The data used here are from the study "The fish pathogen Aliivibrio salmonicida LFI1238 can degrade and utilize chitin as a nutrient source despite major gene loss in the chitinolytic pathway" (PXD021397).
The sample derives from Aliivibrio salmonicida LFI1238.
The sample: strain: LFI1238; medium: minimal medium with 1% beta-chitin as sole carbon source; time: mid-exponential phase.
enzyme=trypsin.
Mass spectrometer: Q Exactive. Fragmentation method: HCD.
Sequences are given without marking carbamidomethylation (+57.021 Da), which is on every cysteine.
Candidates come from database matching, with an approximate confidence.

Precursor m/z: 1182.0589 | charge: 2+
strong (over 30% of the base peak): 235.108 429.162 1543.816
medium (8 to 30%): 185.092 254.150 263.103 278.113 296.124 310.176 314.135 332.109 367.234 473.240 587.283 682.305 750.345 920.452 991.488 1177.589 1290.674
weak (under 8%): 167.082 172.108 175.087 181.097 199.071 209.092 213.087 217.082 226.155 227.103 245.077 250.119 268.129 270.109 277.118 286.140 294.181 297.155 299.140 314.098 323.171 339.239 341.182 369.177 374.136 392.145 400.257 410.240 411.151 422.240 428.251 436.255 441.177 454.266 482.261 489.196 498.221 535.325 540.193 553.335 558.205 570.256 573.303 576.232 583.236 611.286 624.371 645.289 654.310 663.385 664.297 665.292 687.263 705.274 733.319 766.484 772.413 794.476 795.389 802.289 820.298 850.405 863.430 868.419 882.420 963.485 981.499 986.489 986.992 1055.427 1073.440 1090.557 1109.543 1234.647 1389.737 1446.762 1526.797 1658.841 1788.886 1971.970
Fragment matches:
m/z 310.176: y2
m/z 473.240: y3
m/z 587.283: y4
m/z 750.345: y5
m/z 863.430: y6
m/z 920.452: y7
m/z 991.488: y8
m/z 1090.557: y9
m/z 1177.589: y10
m/z 1290.674: y11
m/z 1389.737: y12
m/z 1446.762: y13
m/z 1543.816: y14
m/z 772.413: y14++
m/z 1658.841: y15
m/z 1971.970: y18
m/z 986.489: y18++
m/z 263.103: b2
m/z 392.145: b3
m/z 489.196: b4
m/z 576.232: b5
m/z 705.274: b6
m/z 820.298: b7
m/z 1073.440: b10
m/z 570.256: y4-NH3
m/z 733.319: y5-NH3
m/z 1526.797: y14-NH3
m/z 374.136: b3-H2O
m/z 687.263: b6-H2O
m/z 802.289: b7-H2O
m/z 1055.427: b10-H2O
m/z 235.108: a2
m/z 167.082: int PS-H2O
m/z 185.092: int PS
m/z 199.071: int SE-H2O
m/z 209.092: int EP-H2O
m/z 213.087: int DP
m/z 217.082: int SE
m/z 227.103: int EP
m/z 245.077: int ED
m/z 250.119: int YN-CO
m/z 254.150: int PGV
m/z 270.109: int DPG
m/z 277.118: int FE
m/z 278.113: int YN
m/z 296.124: int EPS-H2O
m/z 314.098: int SED-H2O
m/z 314.135: int EPS
m/z 332.109: int SED
m/z 367.234: int PGVI
m/z 369.177: int DPGV
m/z 429.162: int PSED
m/z 441.177: int YNY
m/z 454.266: int PGVIS
m/z 553.335: int PGVISV
m/z 583.236: int PSEDPG
m/z 986.992: y18++ isotope
Top hit: DFEPSEDPGVISVAGIYNYYK, probability 0.99
Molecular formula: C109H155N23O36 | Calculated mass: 2362.1005 Da | Explained intensity: 82% | Bond coverage: 18 of 20 | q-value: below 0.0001 | Organism: Aliivibrio salmonicida | Order not shown by the fragments: D1-F2, Y20-K21